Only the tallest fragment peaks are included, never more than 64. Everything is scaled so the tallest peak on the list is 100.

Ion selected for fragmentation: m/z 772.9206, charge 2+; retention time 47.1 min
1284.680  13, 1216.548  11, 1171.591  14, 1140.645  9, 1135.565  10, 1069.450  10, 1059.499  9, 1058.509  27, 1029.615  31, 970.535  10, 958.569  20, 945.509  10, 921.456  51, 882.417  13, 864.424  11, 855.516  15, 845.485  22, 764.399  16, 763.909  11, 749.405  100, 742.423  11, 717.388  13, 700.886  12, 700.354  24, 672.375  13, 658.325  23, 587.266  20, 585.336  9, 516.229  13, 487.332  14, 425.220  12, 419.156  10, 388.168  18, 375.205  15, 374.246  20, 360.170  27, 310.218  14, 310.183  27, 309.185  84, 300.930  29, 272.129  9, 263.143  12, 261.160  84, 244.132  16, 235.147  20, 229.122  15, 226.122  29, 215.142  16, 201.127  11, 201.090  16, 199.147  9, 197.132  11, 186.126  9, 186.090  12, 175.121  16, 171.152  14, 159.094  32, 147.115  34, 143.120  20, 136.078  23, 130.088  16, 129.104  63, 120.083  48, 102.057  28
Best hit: SGGWQAIKDDIINK 99%
Mods: none; Monoisotopic mass: 1543.7995 Da; Matched intensity: 43%; Bonds covered: 11 of 13; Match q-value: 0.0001; Measured neutral mass: 1543.827 Da; Order not fixed by the main ion series: S1-G2
Fragment assignments:
129.104,y1-H2O
130.088,y1-NH3
147.115,y1
159.094,imm. W
244.132,y2-NH3
261.160,y2
360.170,a4
374.246,y3
388.168,b4
487.332,y4
516.229,b5
585.336,y5-NH3
587.266,b6
672.375,y11^2+
700.354,b7
700.886,y12^2+
717.388,y6
763.909,parent-H2O^2+
764.399,parent-NH3^2+
845.485,y7
958.569,y8
1029.615,y9
1058.509,b10
1140.645,y10-NH3
1171.591,b11
1284.680,b12

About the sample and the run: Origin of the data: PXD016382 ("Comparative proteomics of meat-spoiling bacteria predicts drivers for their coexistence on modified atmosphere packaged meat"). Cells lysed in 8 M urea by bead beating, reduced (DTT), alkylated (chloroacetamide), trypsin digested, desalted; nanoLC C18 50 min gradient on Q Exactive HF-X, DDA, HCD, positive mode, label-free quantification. Conditions of this sample: material: bacterial cells; medium: meat simulation medium; time: exponential growth phase. Protein cleavage by trypsin. Recorded with HCD fragmentation (instrument: Q Exactive HF-X).